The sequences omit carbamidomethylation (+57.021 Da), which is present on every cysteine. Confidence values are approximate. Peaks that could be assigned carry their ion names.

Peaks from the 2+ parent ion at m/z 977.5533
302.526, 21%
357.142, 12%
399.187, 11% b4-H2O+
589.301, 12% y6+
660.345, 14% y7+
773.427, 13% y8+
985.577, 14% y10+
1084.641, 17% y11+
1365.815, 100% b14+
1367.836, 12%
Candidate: SDITATPLAVIVLAAGQGTR - 0.90
Molecular formula: C85H148N24O28 | Precursor error: +1.3 ppm | Share of listed intensity explained: 80% | Bonds covered: 5 of 19 | Measured neutral mass: 1953.092 Da | Order not fixed by the main ion series: S1-A9, I11-V12, A15-R20

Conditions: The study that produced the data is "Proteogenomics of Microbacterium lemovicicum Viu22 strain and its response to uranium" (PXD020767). Material from Microbacterium sp. LEw-1055 was analysed. Sample details: strain: Viu22. Peptides were produced with trypsin as the protease. Instrument = Q Exactive HF.